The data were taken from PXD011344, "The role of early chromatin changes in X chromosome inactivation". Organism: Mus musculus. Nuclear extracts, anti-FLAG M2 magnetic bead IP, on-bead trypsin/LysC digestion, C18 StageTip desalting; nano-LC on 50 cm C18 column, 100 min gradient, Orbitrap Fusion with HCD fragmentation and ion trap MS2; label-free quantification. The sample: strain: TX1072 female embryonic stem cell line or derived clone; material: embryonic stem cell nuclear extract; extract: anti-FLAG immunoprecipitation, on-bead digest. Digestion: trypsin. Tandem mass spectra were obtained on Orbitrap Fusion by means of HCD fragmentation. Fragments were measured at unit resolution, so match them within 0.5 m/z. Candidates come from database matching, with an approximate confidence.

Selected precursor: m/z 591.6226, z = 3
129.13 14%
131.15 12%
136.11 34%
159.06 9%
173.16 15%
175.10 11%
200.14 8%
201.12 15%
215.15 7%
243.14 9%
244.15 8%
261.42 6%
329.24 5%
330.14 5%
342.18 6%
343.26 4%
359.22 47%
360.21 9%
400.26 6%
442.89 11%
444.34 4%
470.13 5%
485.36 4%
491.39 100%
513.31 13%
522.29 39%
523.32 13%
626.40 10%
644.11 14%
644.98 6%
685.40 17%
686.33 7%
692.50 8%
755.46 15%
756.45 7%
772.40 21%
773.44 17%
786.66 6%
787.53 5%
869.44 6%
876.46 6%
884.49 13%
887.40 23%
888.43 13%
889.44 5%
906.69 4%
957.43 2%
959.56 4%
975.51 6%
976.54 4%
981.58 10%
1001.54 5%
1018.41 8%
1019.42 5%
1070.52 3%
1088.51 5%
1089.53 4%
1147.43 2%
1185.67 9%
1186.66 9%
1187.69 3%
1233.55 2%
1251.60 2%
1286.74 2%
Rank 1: AKEAILEMDSYYPSR
Probability correct: 99%
Close rivals: none found
Mods: none
Error: +0.5 ppm
Intensity explained: 48%
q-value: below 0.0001
Protein match: Pleckstrin homology domain-containing family G member 3 (Plekhg3, Q4VAC9)
Neutral mass: 1771.846 Da
Fragment annotation:
129.13 14% <?>
131.15 12% <?>
136.11 34% <Imm-Y>
159.06 9% <?>
173.16 15% <?>
175.10 11% <y1>
200.14 8% <b2>
201.12 15% <?>
215.15 7% <?>
243.14 9% <?>
244.15 8% <?>
261.42 6% <?>
329.24 5% <b3>
330.14 5% <?>
342.18 6% <y3-NH3>
343.26 4% <?>
359.22 47% <y3>
360.21 9% <y3 13C>
400.26 6% <b4>
442.89 11% <?>
444.34 4% <?>
470.13 5% <?>
485.36 4% <a5>
491.39 100% <?>
513.31 13% <b5>
522.29 39% <y4>
523.32 13% <y4 13C>
626.40 10% <b6>
644.11 14% <?>
644.98 6% <?>
685.40 17% <y5>
686.33 7% <y5 13C>
692.50 8% <?>
755.46 15% <b7>
756.45 7% <?>
772.40 21% <y6>
773.44 17% <?>
786.66 6% <?>
787.53 5% <?>
869.44 6% <?>
876.46 6% <?>
884.49 13% <?>
887.40 23% <y7>
888.43 13% <y7 13C>
889.44 5% <?>
906.69 4% <?>
957.43 2% <?>
959.56 4% <?>
975.51 6% <?>
976.54 4% <?>
981.58 10% <?>
1001.54 5% <b9>
1018.41 8% <y8>
1019.42 5% <y8 13C>
1070.52 3% <b10-H2O>
1088.51 5% <b10>
1089.53 4% <b10 13C>
1147.43 2% <y9>
1185.67 9% <?>
1186.66 9% <?>
1187.69 3% <?>
1233.55 2% <b11-H2O>
1251.60 2% <b11>
1286.74 2% <?>